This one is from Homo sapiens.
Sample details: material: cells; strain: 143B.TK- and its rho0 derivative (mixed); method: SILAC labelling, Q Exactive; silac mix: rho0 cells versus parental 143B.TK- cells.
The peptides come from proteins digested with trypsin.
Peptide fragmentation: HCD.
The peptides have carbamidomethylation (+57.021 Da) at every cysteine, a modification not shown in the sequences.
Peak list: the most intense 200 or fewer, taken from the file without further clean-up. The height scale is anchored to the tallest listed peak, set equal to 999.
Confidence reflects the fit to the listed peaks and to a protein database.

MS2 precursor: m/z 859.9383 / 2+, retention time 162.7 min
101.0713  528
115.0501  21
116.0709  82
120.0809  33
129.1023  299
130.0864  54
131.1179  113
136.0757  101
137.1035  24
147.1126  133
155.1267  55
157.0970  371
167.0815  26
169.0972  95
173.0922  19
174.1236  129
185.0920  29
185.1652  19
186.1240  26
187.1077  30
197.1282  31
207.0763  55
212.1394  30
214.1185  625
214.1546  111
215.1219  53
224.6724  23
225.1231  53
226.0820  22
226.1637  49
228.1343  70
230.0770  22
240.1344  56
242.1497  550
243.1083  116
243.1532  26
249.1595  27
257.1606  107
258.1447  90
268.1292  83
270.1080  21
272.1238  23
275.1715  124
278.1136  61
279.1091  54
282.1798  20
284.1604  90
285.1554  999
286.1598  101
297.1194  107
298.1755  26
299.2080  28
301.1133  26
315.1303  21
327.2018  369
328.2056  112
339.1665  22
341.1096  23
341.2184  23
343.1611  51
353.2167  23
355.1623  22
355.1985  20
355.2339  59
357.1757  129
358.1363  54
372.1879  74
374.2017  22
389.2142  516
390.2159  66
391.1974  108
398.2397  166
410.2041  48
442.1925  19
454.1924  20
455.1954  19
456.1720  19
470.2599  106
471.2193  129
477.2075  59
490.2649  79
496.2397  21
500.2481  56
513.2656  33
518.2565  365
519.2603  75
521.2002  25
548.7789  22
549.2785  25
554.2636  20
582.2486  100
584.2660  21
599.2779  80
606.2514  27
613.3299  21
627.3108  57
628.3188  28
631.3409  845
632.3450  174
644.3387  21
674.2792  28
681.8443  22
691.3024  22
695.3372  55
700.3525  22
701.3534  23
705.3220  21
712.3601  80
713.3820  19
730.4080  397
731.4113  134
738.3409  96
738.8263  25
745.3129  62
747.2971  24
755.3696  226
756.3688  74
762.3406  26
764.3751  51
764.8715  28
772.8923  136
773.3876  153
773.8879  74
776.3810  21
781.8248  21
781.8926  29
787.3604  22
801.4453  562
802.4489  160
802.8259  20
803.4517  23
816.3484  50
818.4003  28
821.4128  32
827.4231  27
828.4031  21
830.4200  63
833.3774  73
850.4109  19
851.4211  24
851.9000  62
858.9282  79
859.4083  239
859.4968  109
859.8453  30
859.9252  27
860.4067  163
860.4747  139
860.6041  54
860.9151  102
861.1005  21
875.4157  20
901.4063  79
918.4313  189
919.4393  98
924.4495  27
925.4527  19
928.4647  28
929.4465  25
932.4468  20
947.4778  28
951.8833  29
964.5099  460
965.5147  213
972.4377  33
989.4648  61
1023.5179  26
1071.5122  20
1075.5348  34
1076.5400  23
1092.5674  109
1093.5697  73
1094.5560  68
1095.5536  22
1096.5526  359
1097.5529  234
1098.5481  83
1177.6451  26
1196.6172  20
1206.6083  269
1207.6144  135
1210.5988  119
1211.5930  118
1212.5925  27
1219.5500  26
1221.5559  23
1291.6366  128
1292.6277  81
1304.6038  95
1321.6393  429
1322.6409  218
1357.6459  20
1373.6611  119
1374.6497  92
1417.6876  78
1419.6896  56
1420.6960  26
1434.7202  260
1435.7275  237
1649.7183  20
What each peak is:
285.1554	b2
631.3409	y5
801.4453	y7
242.1497	internal QL
101.0713	imm(Q)
389.2142	y3
964.5099	y8
1321.6393	y11
730.4080	y6
157.0970	b1
518.2565	y4
129.1023	a1
1206.6083	y10
1434.7202	y12
1435.7275	y12 isotope
755.3696	b6
1322.6409	y11 isotope
965.5147	y8 isotope
918.4313	b7
632.3450	y5 isotope
398.2397	b3
802.4489	y7 isotope
773.3876	y13-NH3++
772.8923	y13-H2O++
1207.6144	y10 isotope
731.4113	y6 isotope
147.1126	y1
471.2193	internal QLDN
357.1757	internal QLD
275.1715	y2
243.1083	internal NQ
214.1546	internal QL-CO
1092.5674	y9
257.1606	a2
136.0757	imm(Y)
286.1598	b2 isotope
919.4393	b7 isotope
738.3409	b6-NH3
1304.6038	y11-NH3
258.1447	y2-NH3
268.1292	b2-NH3
901.4063	b7-NH3
1417.6876	y12-NH3
519.2603	y4 isotope
372.1879	y3-NH3
773.8879	y13-NH3++ isotope
756.3688	b6 isotope
1093.5697	y9 isotope
390.2159	y3 isotope
989.4648	b8
477.2075	internal NQYA
627.3108	b5
500.2481	y4-H2O
358.1363	internal DNQ
130.0864	y1-NH3
343.1611	internal LDN
1075.5348	y9-NH3
513.2656	b4
972.4377	b8-NH3
781.8926	y13++
628.3188	b5 isotope
947.4778	y8-NH3
243.1532	internal QL isotope
521.2002	internal DNQY
851.4211	precursor-NH3++
803.4517	y7 2nd isotope
1076.5400	y9-NH3 isotope
230.0770	internal DN
613.3299	y5-H2O
496.2397	b4-NH3
1071.5122	b9-NH3
713.3820	y6-NH3
Candidate: [+43.0058]-LQLDNQYAVLENQK, 99%
Chemical formula: C74H119N21O26 | Calculated mass: 1717.8635 Da | Precursor mass error: -0.9 ppm